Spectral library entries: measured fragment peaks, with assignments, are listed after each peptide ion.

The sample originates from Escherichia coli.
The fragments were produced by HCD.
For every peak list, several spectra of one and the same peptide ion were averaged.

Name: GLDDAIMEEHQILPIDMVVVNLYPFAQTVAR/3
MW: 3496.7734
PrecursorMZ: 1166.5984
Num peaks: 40
246.156 4 y2+
247.075 4 int DM
313.187 4 int VVN
326.171 52 int PID
327.203 4 int VNL
346.143 5 int DMV
429.217 5
439.256 8 int LPID
445.248 4 y8++
446.273 4 y4+
457.212 17 int PIDM
472.204 5 b5+
528.287 6
556.280 17 int PIDMV
574.331 3 y5+
585.288 4 b6+
645.369 4 y6+
655.350 10 int PIDMVV
676.811 3 b12++
733.353 3 b13++
792.437 4 y7+
889.490 100 y8+
895.935 6 b16++
954.451 3
961.456 7 b17++
1010.990 6 b18++
1052.553 72 y9+
1111.472 4 b10+
1223.625 4 b22++
1239.532 9 b11+
1262.655 4
1279.681 38 y11+
1290.648 4
1352.617 21 b12+
1361.723 4 y12-NH3+
1378.750 25 y12+
1389.718 3
1460.791 3 y13-NH3+
1465.701 52 b13+
1477.818 16 y13+
Estimated probability: 0.99

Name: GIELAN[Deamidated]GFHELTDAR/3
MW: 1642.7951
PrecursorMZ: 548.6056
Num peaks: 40
120.081 45 F immonium
129.103 26
130.087 7
131.082 15
136.076 49
143.118 100 a2+
147.113 11
155.082 10
157.134 8 int LA-CO
159.077 12
159.092 7
169.134 6
171.113 37 b2+
173.129 9
175.119 26 y1+
183.149 7
185.129 8 int LA
185.165 17
186.088 21
193.097 17
197.129 14 int LT-H2O
199.181 10
201.124 13
213.160 11
215.139 25 int LT
227.175 8
232.140 7
246.156 73 y2+
300.156 15 b3+
385.246 7
421.213 14 y7++
523.257 11 y9++
523.751 8 y9++ M+1
575.316 12 y5+
580.772 23 y10++
616.289 17 y11++
704.359 17 y6+
841.419 14 y7+
917.417 11
1160.541 8 y10+
Estimated probability: 0.99

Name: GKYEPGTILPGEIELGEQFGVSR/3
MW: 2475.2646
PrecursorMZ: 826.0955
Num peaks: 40
175.120 11 y1+
215.141 8 int TI
217.137 6
229.156 6
244.132 6 int GVS
245.133 8
256.131 9 int PGT
262.153 19 y2+
369.216 14 int PGTI
418.244 20 y4+
478.233 9 b4+
526.253 13 int PGEIE
565.314 21 y5+
693.372 19 y6+
743.386 6
759.388 15 y14++
790.419 15
822.415 19 y7+
828.435 6 b8-H2O+
843.445 6
846.442 16 b8+
860.468 14
861.456 15
862.435 7
879.437 100 y8+
892.981 6
941.515 8 b9-H2O+
942.516 8 b9-H2O+ M+1
959.526 35 b9+
992.522 41 y9+
1047.592 8
1071.563 6
1075.620 7
1121.566 33 y10+
1123.557 6
1234.651 9 y11+
1242.646 20 b12+
1355.727 5 b13+
1485.774 7
1517.772 13 y14+
Estimated probability: 0.99